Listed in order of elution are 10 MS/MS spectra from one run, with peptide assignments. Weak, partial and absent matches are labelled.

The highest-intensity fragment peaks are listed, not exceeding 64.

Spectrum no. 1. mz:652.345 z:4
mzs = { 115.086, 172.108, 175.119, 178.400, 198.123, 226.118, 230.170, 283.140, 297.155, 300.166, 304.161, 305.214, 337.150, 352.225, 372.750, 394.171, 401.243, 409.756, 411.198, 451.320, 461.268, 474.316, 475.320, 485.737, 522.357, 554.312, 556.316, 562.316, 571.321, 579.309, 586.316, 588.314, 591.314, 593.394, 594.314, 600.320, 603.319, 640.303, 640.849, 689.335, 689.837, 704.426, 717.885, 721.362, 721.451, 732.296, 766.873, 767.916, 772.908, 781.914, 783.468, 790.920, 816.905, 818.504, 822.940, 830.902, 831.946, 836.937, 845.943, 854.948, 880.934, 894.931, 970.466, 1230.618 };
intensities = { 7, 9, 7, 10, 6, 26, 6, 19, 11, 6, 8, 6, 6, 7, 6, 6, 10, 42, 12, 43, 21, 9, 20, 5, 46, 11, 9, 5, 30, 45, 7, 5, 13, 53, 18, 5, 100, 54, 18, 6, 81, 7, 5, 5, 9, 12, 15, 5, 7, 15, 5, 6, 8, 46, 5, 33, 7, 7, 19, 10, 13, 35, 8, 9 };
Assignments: int(QP-CO) 198.123, int(QP) 226.118, int(PGQ) 283.140, int(PQA) 297.155, cleaved tag 305.214, y5-NH3++ 401.243, y5++ 409.756, int(PGQQ) 411.198, y1 451.320, b2-H3PO4 461.268, b6++ 485.737, y2 522.357, b9-H3PO4++ 591.314, y3 593.394, b9++ 640.303, b10-H3PO4++ 640.849, b10++ 689.837, y4-NH3 704.426, b12-H3PO4++ 717.885, y4 721.451, b12++ 766.873, b13-H3PO4++ 781.914, y5 818.504, b13++ 830.902, b14-H3PO4++ 845.943, b14++ 894.931, b6 970.466
Best match: [+304.2071]-SS[+79.9663]PSARPPDVPGQQPQAAK[+304.2071] (fair); or [+304.2071]-S[+79.9663]SPSARPPDVPGQQPQAAK[+304.2071] (speculative)
The peaks do not settle the modification site.
Organism: Homo sapiens

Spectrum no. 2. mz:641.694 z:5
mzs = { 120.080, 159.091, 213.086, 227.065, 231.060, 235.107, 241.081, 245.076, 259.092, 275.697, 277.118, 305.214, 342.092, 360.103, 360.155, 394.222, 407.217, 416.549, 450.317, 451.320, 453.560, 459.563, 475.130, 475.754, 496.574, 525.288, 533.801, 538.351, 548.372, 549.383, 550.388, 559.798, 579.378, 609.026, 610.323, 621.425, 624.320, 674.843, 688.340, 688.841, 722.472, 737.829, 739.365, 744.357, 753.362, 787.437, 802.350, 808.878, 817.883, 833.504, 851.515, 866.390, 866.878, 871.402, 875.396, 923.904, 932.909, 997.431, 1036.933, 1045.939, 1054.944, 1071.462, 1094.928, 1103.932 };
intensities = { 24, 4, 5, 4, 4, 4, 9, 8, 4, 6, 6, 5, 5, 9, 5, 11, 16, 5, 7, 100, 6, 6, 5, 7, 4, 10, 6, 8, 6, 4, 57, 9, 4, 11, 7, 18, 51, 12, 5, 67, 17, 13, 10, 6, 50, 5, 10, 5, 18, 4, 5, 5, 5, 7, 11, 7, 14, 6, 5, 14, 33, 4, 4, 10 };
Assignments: immonium F 120.080, int(PD) 213.086, int(ED-H2O) 227.065, int(DD) 231.060, int(EE-H2O) 241.081, int(ED) 245.076, int(EE) 259.092, y2++ 275.697, int(FE) 277.118, cleaved tag 305.214, int(EDD-H2O) 342.092, int(EDD) 360.103, b4++ 394.222, y1 451.320, int(DDED) 475.130, b5++ 475.754, b6++ 525.288, y2 550.388, b7-H3PO4++ 559.798, y3 621.425, b8-H3PO4++ 624.320, b9-H3PO4++ 688.841, y4 722.472, b9++ 737.829, b10-H3PO4++ 753.362, b4 787.437, b10++ 802.350, b11-H3PO4++ 817.883, y5-H2O 833.504, y5 851.515, b11++ 866.878, b12-H3PO4++ 875.396, b13-H3PO4++ 932.909, b14-H3PO4++ 997.431, b15-H3PO4++ 1054.944, b15-H2O++ 1094.928, b15++ 1103.932
Best match: [+304.2071]-NRPDYVS[+79.9663]EEEEDDEDFETAVK[+304.2071] (firm)
Formula: C121[13C]14H205N28[15N]4O55P
Calculated mass: 3203.4317 Da
Cleavages seen: 12 of 20
Organism: Homo sapiens

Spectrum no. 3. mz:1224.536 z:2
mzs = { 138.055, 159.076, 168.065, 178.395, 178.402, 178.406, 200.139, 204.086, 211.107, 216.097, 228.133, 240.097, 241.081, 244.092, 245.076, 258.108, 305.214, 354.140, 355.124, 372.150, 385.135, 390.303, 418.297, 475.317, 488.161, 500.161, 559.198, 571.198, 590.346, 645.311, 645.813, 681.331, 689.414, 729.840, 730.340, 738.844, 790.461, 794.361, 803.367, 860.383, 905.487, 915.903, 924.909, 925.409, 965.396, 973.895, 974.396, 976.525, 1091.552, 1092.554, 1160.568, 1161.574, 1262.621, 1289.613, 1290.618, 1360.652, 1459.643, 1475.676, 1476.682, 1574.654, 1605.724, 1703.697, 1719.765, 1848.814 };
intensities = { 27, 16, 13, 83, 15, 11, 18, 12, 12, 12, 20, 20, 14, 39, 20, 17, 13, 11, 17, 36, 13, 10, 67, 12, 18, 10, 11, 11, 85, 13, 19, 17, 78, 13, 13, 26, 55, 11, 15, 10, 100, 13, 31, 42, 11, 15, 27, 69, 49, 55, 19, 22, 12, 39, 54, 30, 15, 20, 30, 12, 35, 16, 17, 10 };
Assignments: cleaved tag 305.214, int(NEQ-H2O) 354.140, int(NEQ) 372.150, a1 390.303, b1 418.297, b2 475.317, int(DENE) 488.161, b3 590.346, b4 689.414, b5 790.461, b6 905.487, b7 976.525, b8 1091.552, b8 M+1 1092.554, b9-H3PO4 1160.568, b9-H3PO4 M+1 1161.574, b10-H3PO4 1289.613, b10-H3PO4 M+1 1290.618, b11-H3PO4 1360.652, b12-H3PO4 1475.676, b12-H3PO4 M+1 1476.682
Best match: [+304.2071]-LGDVTDADS[+79.9663]EADENEQVSAV (firm)
Formula: C90[13C]7H156N23[15N]2O46P
Calculated mass: 2447.0549 Da
Cleavages seen: 8 of 19
Organism: Homo sapiens

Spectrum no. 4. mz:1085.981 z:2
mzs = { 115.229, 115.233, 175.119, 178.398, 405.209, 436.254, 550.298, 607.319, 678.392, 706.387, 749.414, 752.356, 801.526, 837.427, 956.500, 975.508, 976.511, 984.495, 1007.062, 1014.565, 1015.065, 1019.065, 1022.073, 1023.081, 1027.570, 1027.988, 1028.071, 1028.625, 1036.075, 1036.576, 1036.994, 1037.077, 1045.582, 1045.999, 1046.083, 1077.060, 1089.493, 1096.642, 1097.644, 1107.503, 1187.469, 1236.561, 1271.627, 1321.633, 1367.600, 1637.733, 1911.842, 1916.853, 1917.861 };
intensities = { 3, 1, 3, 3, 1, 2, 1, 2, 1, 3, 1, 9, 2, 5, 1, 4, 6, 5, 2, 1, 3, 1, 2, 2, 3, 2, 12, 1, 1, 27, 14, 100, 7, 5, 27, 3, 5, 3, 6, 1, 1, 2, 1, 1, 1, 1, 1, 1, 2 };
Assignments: y1 175.119, y3 405.209, b1 436.254, b2 550.298, b3 607.319, a4 678.392, b4 706.387, y6 752.356, b5 837.427, a6 956.500, b6 984.495, precursor-H3PO4++ 1036.994, y10-H3PO4 1089.493, y10 1187.469, y11-H3PO4 1236.561, b10-H3PO4 1321.633, y12-H3PO4 1367.600, y15-H3PO4 1637.733
Best match: [+304.2071]-MNGVMFPGNS[+79.9663]PSYTER (firm)
Formula: C84[13C]7H141N22[15N]2O31PS2
Calculated mass: 2169.9549 Da
Cleavages seen: 9 of 15
Organism: Homo sapiens

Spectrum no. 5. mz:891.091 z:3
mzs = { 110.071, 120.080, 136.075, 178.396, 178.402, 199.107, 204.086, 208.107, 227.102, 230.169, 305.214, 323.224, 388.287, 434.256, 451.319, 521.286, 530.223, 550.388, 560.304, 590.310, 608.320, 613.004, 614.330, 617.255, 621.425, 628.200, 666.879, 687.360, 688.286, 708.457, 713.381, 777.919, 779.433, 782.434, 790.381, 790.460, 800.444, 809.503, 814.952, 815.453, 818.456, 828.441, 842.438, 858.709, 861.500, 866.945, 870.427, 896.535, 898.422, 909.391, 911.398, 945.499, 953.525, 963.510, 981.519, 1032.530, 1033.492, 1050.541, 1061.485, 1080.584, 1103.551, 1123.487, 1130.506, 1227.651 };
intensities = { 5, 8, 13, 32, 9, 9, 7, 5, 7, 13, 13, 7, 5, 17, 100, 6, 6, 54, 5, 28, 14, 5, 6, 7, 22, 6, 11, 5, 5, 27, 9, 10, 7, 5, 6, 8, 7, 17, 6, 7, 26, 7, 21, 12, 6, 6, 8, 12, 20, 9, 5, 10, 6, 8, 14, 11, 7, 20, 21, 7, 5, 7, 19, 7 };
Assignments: immonium F 120.080, immonium Y 136.075, int(PT) 199.107, cleaved tag 305.214, b1 434.256, y1 451.319, b2 521.286, y2 550.388, b3-H3PO4 590.310, y9-H3PO4++ 614.330, y3 621.425, int(PTFS[+79.9663]D) 628.200, b4-H3PO4 687.360, b3 688.286, y4 708.457, y11-H3PO4++ 713.381, b5-H3PO4 800.444, y5 809.503, a5 870.427, y6 896.535, b5 898.422, b6-H3PO4 963.510, a6 1033.492, b7-H3PO4 1050.541, b6 1061.485, y8-H3PO4 1080.584, b7-H2O 1130.506, y9-H3PO4 1227.651
Best match: [+304.2071]-ESS[+79.9663]PLYSPTFS[+79.9663]DSTSAVK[+304.2071] (tentative); or [+304.2071]-ESSPLYS[+79.9663]PTFS[+79.9663]DSTSAVK[+304.2071] (speculative)
The peaks do not settle the modification site.
Organism: Homo sapiens

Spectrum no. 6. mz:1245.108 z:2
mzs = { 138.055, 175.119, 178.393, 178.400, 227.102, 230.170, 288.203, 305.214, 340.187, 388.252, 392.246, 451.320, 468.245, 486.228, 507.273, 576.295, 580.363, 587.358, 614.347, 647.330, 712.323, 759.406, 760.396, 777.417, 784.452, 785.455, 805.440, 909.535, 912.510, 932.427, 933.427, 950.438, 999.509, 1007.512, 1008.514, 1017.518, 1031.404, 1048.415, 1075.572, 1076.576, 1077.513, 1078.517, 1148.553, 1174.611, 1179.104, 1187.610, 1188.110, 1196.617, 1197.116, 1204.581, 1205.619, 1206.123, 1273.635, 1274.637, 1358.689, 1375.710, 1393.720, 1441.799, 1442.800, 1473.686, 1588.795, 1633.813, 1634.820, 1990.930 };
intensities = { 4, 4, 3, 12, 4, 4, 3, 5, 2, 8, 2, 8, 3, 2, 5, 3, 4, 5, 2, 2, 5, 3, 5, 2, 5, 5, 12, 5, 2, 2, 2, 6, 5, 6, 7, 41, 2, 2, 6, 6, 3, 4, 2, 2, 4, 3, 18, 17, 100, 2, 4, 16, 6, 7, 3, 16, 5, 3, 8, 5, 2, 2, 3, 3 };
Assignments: cleaved tag 305.214, b1 392.246, y1 451.320, b2 507.273, b3-H3PO4 576.295, y2 580.363, b4-H3PO4 647.330, y11-NH3++ 777.417, y4 784.452, y5 912.510, b7-H3PO4 950.438, b7 1048.415, y6 1075.572, y6 M+1 1076.576, y10 1441.799
Best match: [+304.2071]-SDS[+79.9663]ASSEPVGIYQGFEK[+304.2071] (tentative); or [+304.2071]-SDSASS[+79.9663]EPVGIYQGFEK[+304.2071] (speculative); or [+304.2071]-SDSAS[+79.9663]SEPVGIYQGFEK[+304.2071] (speculative)
The peaks do not settle the modification site.
Organism: Homo sapiens

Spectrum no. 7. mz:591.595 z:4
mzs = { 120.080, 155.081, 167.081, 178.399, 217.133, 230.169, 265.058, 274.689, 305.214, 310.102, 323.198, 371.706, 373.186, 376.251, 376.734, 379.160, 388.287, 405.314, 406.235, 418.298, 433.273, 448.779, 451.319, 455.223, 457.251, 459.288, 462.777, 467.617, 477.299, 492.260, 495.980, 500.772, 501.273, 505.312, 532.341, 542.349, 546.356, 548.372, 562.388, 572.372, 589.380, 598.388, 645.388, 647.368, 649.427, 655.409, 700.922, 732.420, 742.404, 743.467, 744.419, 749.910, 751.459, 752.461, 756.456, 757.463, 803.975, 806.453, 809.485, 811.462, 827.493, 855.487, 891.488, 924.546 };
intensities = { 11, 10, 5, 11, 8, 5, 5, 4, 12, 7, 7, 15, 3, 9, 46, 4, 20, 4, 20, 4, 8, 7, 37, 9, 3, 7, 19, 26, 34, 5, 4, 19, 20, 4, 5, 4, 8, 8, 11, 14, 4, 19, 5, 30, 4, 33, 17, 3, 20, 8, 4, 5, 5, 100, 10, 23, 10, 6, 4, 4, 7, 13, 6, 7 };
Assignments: immonium F 120.080, int(PG) 155.081, int(PS[+79.9663]) 265.058, cleaved tag 305.214, b1 376.251, y4++ 376.734, y5++ 433.273, y1 451.319, b2-H2O 459.288, b2 477.299, a3 562.388, b3-H2O 572.372, y2 598.388, int(PDK[+304.2071]) 645.388, y6++ 649.427, y3 655.409, b8-H3PO4++ 700.922, b8++ 749.910, y4 752.461, b5-H3PO4 756.456, b9-H3PO4++ 757.463, b9++ 806.453
Best match: [+304.2071]-ATLPS[+79.9663]PDK[+304.2071]LPGFK[+304.2071] (good)
Formula: C88[13C]21H179N18[15N]6O30P
Calculated mass: 2362.3483 Da
Cleavages seen: 8 of 12
Organism: Homo sapiens

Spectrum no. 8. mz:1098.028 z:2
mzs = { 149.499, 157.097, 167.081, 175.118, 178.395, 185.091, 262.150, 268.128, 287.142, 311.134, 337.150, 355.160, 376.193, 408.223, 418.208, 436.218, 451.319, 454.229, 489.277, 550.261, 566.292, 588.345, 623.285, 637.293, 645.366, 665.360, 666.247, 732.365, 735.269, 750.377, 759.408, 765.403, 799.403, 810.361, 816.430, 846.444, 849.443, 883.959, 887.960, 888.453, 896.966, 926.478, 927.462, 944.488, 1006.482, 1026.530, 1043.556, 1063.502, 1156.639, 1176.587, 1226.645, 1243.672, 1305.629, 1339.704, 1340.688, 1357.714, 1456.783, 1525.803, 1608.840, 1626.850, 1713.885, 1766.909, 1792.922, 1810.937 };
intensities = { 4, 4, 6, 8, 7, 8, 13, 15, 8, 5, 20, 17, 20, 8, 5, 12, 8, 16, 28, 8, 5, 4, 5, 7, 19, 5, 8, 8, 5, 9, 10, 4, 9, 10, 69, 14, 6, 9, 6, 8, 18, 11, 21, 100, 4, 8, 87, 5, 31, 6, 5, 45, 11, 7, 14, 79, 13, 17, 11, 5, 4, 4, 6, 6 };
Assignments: int(GV) 157.097, int(PS-H2O) 167.081, y1 175.118, int(PS) 185.091, y2 262.150, b2 287.142, y3 376.193, y4 489.277, y5 588.345, y6 645.366, int(PSTS[+79.9663]VN) 666.247, y7 759.408, y8-NH3 799.403, y8 816.430, y9-H2O 926.478, y9-NH3 927.462, y9 944.488, y10-NH3 1026.530, y10 1043.556, y11 1156.639, y12-NH3 1226.645, y12 1243.672, y13-H2O 1339.704, y13-NH3 1340.688, y13 1357.714, y14 1456.783, y15-H3PO4 1525.803, y16-H3PO4 1626.850, y17-H3PO4 1713.885, y18-H3PO4 1810.937
Best match: [+42.0106]-MLPSTS[+79.9663]VNSLVQGNGVLNSR (fair); or [+42.0106]-MLPS[+79.9663]TSVNSLVQGNGVLNSR (speculative); or [+42.0106]-MLPST[+79.9663]SVNSLVQGNGVLNSR (speculative)
The peaks do not settle the modification site.
Organism: Homo sapiens

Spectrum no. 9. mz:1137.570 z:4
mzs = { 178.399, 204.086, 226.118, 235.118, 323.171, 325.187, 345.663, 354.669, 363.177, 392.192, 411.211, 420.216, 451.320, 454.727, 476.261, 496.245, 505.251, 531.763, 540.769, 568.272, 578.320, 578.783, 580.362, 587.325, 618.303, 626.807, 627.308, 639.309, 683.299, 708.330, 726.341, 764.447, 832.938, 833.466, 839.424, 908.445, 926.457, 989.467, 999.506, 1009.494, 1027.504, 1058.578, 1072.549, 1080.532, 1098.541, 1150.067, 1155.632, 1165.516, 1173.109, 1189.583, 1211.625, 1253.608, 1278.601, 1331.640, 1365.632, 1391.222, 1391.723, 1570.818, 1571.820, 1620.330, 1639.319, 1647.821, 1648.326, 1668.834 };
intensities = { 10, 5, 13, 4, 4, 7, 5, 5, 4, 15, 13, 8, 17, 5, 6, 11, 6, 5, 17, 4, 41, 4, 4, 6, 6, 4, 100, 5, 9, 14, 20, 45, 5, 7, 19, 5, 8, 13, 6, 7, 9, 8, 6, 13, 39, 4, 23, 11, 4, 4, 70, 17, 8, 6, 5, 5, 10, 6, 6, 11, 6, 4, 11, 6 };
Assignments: int(PQ) 226.118, int(PH) 235.118, int(PPQ) 323.171, int(PQV) 325.187, int(PHQ) 363.177, y1 451.320, int(LPHQ) 476.261, int(PQVNE) 568.272, y8-H3PO4++ 578.320, y7++ 578.783, y2 580.362, y8-H2O++ 618.303, y8++ 627.308, b3 639.309, int(PQVNED) 683.299, b4-H2O 708.330, b4 726.341, y4 764.447, y5-H3PO4 833.466, b5 839.424, b6-H2O 908.445, b6 926.457, a7 999.506, b7-H2O 1009.494, b7 1027.504, y7-H3PO4 1058.578, y17-H3PO4++ 1072.549, y26+++ 1080.532, b8 1098.541, y8-H3PO4 1155.632, b9 1211.625, y8 1253.608, y9-NH3 1365.632, b23++ 1391.222, b23++ M+1 1391.723, b28-NH3++ 1639.319, b28++ 1647.821, b28++ M+1 1648.326
Best match: [+304.2071]-SC[+57.0215]SSISTALPQVNEDLVSLPHQLPEASEPPQS[+79.9663]PSEK[+304.2071] (good)
Formula: C180[13C]14H315N46[15N]4O70PS
Calculated mass: 4546.2436 Da
Cleavages seen: 14 of 35
Organism: Homo sapiens

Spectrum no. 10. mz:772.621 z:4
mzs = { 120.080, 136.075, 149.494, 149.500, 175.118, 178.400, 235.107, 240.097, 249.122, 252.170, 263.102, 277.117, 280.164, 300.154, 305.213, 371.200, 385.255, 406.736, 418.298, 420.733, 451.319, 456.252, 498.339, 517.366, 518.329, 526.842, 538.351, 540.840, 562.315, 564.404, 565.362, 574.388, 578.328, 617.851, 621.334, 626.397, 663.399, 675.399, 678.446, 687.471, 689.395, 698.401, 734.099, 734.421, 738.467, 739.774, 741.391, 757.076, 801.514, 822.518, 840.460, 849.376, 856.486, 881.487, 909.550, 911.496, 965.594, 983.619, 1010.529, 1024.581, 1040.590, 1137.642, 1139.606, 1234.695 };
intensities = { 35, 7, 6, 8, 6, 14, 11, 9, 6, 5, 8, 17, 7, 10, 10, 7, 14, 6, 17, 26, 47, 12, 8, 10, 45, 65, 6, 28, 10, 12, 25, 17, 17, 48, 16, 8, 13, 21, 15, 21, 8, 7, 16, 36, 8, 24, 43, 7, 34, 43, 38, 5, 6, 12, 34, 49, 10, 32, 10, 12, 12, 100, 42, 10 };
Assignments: immonium F 120.080, cleaved tag 305.213, y1 451.319, y2 565.362, b3 621.334, y3 678.446, b4 734.421, b5 881.487, y6 965.594, b6 1010.529
Best match: [+304.2071]-NMALFEEEMDS[+79.9663]NPMVSSLLNK[+304.2071] (good)
Formula: C117[13C]14H214N27[15N]4O45PS3
Calculated mass: 3086.4661 Da
Cleavages seen: 8 of 20
Organism: Homo sapiens

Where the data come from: Organism(s): Homo sapiens. Experimental condition: extract: phosphopeptide enrichment (Fe-NTA). Enzyme: trypsin. Acquired on Orbitrap Fusion Lumos with HCD.